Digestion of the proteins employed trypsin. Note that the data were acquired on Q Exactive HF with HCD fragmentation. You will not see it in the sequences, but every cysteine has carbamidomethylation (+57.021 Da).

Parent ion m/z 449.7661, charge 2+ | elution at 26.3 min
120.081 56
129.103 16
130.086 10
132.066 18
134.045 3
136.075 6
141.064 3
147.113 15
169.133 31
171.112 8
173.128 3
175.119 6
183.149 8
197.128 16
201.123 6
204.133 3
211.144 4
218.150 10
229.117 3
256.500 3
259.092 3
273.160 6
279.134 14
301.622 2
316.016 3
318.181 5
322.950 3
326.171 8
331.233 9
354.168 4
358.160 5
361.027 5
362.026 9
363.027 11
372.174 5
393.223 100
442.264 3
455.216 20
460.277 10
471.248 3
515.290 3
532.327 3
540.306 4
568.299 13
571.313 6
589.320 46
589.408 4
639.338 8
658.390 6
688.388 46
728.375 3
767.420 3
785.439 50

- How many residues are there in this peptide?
  It contains 8 residues.

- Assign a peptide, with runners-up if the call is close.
  IPVEELAK (confidence 99%)

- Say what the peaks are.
  129.103  y1-H2O
130.086  y1-NH3
147.113  y1
169.133  internal PV-CO
183.149  a2
197.128  internal PV
201.123  y2-NH3
211.144  b2
218.150  y2
229.117  internal VE
259.092  internal EE
326.171  internal PVE
331.233  y3
354.168  internal EEL-H2O
358.160  internal VEE
372.174  internal EEL
393.223  y7++
442.264  y4-H2O
455.216  internal PVEE
460.277  y4
471.248  internal VEEL
540.306  a5
568.299  b5
571.313  y5-H2O
589.320  y5
639.338  internal PVEELA
688.388  y6
785.439  y7

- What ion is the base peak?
  At m/z 393.223 the ion is y7++, which denotes the last 7 residues (PVEELAK), charge 2+.

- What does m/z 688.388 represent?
  m/z 688.388 is y6: the last 6 residues (VEELAK), charge 1+.

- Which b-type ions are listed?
  b2 and b5.